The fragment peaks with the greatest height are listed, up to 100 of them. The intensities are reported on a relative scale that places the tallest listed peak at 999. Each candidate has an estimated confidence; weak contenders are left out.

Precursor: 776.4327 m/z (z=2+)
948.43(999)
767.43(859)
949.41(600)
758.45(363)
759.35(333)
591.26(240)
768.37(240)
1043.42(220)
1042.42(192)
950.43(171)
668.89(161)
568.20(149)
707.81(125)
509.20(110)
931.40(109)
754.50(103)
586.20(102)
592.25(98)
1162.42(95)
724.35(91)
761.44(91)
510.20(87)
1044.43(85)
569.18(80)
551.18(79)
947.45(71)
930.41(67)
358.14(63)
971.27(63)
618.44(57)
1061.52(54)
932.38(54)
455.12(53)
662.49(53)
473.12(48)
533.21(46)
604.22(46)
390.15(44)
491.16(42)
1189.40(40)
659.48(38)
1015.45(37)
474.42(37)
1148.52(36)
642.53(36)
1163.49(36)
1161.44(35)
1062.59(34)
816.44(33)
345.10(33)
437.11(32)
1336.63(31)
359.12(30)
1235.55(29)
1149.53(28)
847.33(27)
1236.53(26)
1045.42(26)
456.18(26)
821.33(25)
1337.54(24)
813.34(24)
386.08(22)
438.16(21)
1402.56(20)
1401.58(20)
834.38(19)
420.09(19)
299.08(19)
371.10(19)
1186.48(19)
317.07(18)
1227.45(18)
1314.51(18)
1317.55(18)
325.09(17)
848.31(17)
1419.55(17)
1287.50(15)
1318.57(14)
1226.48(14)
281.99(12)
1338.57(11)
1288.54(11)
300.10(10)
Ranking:
- SQTSSIPQK[Label:2H(4)]PQTNK[Label:2H(4)], 99%
Modified residues: a SILAC label on K9 and a SILAC label on K14
Calculated monoisotopic mass: 1550.8504 Da
Precursor mass error: +0.3 ppm
Matched intensity: 48%
Bond coverage: 6 of 13
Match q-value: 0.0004
Protein: Ubiquitin-associated protein 2-like (UBAP2L, Q14157)
Taxon: Homo sapiens
Neutral mass: 1550.851 Da
Stretches of unproven order: S1-Q2, P7-K9, P10-N13
Fragment matches: b4-H2O+ (386.08), b5-H2O+ (473.12), b5+ (491.16), b6-H2O+ (586.20), y5+ (591.26), y5+ 13C (592.25), b6+ (604.22), y11++ (618.44), y12++ (668.89), p-H2O++ (767.43), y8-H2O+ (930.41), y8-NH3+ (931.40), y8-NH3+ 13C (932.38), y8+ (948.43), y8+ 13C (949.41), y9+ (1061.52), y9+ 13C (1062.59), y12+ (1336.63), y12+ 13C (1337.54), b13+ (1401.58), b13+ 13C (1402.56)

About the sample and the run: Taxonomy: Homo sapiens. Experimental condition: strain: 293T; material: cell lysate; extract: streptavidin affinity purification. Protein digestion was performed with trypsin. Spectra were acquired on LTQ Orbitrap Velos. MS2 resolution: low (0.5 m/z tolerance).